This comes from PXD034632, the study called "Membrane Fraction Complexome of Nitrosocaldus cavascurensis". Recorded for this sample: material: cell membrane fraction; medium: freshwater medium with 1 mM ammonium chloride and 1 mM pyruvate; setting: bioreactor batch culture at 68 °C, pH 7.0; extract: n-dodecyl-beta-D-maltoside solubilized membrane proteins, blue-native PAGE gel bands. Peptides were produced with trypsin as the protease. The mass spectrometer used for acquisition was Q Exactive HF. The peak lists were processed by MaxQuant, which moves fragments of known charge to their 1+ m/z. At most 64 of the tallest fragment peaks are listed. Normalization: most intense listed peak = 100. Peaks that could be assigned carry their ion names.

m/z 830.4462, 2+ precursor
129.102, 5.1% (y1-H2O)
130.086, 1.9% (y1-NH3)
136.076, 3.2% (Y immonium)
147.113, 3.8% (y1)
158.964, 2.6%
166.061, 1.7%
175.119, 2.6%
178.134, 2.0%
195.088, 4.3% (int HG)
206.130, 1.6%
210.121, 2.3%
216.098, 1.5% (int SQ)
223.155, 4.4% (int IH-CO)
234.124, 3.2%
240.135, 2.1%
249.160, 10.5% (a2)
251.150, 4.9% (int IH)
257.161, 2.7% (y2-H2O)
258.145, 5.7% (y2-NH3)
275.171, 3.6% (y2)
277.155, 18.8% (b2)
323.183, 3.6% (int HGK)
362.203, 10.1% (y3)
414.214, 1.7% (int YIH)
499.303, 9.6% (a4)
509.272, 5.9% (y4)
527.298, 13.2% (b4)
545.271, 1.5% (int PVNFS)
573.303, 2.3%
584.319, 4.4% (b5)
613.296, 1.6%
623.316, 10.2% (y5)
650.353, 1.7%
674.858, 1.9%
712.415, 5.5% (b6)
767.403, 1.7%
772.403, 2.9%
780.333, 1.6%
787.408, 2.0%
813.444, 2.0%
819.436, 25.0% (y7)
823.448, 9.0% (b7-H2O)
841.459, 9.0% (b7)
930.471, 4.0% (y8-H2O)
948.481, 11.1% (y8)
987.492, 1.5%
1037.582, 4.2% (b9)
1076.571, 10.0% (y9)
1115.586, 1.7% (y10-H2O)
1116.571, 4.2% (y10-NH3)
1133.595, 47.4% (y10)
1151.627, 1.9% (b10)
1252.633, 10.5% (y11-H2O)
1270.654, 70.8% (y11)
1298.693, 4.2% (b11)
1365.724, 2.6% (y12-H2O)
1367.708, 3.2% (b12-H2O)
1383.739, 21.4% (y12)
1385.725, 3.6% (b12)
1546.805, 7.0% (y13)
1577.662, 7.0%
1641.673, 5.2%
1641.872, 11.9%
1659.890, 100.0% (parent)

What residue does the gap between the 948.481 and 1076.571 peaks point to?
A difference of 128.090 is observed; it matches lysine (K), residue mass 128.095.

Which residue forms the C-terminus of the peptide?
Lysine, i.e. K.

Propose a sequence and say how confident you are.
1) LYIHGKEPVNFSQK - 99%

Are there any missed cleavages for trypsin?
1 missed, following K6.